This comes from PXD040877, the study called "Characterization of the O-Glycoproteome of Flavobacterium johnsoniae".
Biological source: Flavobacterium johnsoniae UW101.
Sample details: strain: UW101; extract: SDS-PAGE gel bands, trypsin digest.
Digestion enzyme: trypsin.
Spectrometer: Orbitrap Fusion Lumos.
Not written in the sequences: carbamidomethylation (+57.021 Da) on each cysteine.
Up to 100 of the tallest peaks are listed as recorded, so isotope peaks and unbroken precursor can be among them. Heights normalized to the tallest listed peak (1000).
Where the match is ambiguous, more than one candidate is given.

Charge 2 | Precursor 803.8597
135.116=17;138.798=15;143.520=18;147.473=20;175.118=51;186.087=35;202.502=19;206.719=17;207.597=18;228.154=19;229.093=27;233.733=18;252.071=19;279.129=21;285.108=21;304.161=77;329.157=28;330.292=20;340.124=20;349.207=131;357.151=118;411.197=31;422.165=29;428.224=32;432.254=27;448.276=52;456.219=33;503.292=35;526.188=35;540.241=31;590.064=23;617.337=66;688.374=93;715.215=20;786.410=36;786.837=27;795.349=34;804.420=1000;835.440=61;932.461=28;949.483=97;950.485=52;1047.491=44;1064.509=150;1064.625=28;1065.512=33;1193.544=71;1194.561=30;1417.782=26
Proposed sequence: ANNNEDNFANAKER [0.99]
Modifications: none
Elemental formula: C64H99N23O26
Mass error: -5.2 ppm
Intensity explained: 34%
Backbone bonds with an ion: 11 of 13
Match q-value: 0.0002
Organism: Flavobacterium johnsoniae
Neutral mass: 1605.705 Da
Labelled peaks: y(9) 1064.509; y(8) 949.483; y(6) 688.374; y(2) 304.161; y(10) 1193.544; y(5) 617.337; y(7) 835.440; y(8)+i 950.485; y(1) 175.118; y(9)-NH3 1047.491; b(2) 186.087; y(4) 503.292; b(5)-NH3 526.188; prec-NH3(2+) 795.349; y(9)+i 1065.512; y(8)-NH3 932.461; y(3) 432.254; internal NN 229.093